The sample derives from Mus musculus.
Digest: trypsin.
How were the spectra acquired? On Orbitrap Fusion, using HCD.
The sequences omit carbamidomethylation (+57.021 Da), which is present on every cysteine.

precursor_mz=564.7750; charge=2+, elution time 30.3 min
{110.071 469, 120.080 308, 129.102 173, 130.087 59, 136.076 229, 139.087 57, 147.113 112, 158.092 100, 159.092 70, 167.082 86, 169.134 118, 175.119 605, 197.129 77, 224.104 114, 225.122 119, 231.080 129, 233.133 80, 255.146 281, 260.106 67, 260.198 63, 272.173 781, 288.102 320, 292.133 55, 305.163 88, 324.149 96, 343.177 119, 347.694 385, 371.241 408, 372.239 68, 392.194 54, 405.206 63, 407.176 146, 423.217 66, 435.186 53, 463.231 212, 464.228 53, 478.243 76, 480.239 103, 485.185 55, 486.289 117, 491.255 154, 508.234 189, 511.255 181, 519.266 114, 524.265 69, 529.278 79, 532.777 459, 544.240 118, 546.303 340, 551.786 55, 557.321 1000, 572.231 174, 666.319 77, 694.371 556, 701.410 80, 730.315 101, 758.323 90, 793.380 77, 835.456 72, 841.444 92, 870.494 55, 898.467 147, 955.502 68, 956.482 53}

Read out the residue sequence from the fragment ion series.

A precursor at m/z 564.7750 with charge 2+ means a neutral mass of 1127.535 Da.

The y-ion series, read from the C-terminus, with a start of 19.018 (water plus a proton):
y1 175.119: +156.101 = R
y2 272.173: +97.054 = P
y3 371.241: +99.068 = V
y4 557.321: +186.080 = W
y5 694.371: +137.050 = H
y6 841.444: +147.073 = F
y7 898.467: +57.023 = G
y8 955.502: +57.035 = G
Mass difference, last y ion to MH+: 173.04 = M(+15.99) with the terminal +26.02

b ladder as read from the N-terminus, with a proton (1.007) as the base:
b2 231.080: +230.073 = maybe D + D, or E + T; order not shown
b3 288.102: +57.022 = G
b5 572.231: +284.129 = maybe F + H; order not shown

Answer: the peptide is [Delta:H(2)C(2)]-M[Oxidation]GGFHWVPR, with calculated mass 1127.533 Da.

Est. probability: 0.90
What each peak is: y1 175.119, y2 272.173, y3 371.241, y4 557.321, y5 694.371, y5²⁺ 347.694, y6 841.444, y7 898.467, y8 955.502, y8²⁺ 478.243, b2 231.080, b3 288.102, b5 572.231, y1-NH3 158.092, y2-NH3 255.146, b2-CH4SO 167.082, b3-CH4SO 224.104, b5-CH4SO 508.234, b7-CH4SO 793.380, a3 260.106, precursor-CH4SO²⁺ 532.777, int(VP-CO) 169.134, int(VP) 197.129, int(HW) 324.149, int(HWV) 423.217, H immonium 110.071, F immonium 120.080, W immonium 159.092